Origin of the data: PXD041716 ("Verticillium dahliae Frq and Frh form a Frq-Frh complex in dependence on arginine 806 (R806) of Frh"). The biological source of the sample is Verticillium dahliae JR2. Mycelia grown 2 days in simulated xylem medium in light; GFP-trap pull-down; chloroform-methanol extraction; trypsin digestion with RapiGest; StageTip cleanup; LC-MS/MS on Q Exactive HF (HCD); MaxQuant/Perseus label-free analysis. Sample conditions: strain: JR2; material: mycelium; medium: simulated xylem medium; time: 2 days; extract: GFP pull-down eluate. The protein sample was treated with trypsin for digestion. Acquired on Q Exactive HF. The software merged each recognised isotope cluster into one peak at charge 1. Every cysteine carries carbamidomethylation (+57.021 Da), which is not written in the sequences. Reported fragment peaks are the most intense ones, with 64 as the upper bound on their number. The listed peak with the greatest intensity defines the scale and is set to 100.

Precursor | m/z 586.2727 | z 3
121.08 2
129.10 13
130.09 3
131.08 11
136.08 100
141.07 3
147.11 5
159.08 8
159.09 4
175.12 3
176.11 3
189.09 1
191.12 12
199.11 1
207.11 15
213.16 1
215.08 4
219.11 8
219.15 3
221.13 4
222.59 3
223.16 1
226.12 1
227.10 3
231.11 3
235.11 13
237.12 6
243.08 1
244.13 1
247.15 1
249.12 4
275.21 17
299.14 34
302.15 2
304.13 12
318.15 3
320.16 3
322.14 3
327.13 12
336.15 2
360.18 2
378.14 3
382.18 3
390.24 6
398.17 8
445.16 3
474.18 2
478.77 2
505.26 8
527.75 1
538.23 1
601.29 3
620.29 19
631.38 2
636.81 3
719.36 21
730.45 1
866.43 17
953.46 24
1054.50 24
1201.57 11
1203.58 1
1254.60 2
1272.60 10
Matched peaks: y1 (147.11), y2 (275.21), y3 (390.24), y4 (505.26), y5 (620.29), y6 (719.36), y6²⁺ (360.18), y7 (866.43), y8 (953.46), y9 (1054.50), y9²⁺ (527.75), y10 (1201.57), y10²⁺ (601.29), y11 (1272.60), y11²⁺ (636.81), b2 (159.08), b3 (322.14), y1-H2O (129.10), y1-NH3 (130.09), y4-H2O²⁺ (244.13), y11-H2O (1254.60), b2-H2O (141.07), b3-H2O (304.13), b5-H2O (538.23), a2 (131.08), int(TS) (189.09), int(AF-CO) (191.12), int(YA-CO) (207.11), int(AF) (219.11), int(FV-CO) (219.15), int(FT-CO) (221.13), int(FT-H2O) (231.11), int(YA) (235.11), int(FV) (247.15), int(FT) (249.12), int(YY-CO) (299.14), int(AFT-H2O) (302.15), int(AFT) (320.16), int(YY) (327.13), int(YAF) (382.18), int(YYA) (398.17), int(VDDD) (445.16), int(DDDK) (474.18), immonium Y (136.08)
Ranking: {"GTYYAFTSFVDDDKK": "almost certain, 99%"}
Formula: C81H113N17O27 | Calculated mass: 1755.7992 Da | Matched intensity: 91% | Backbone bonds with an ion: 13 of 14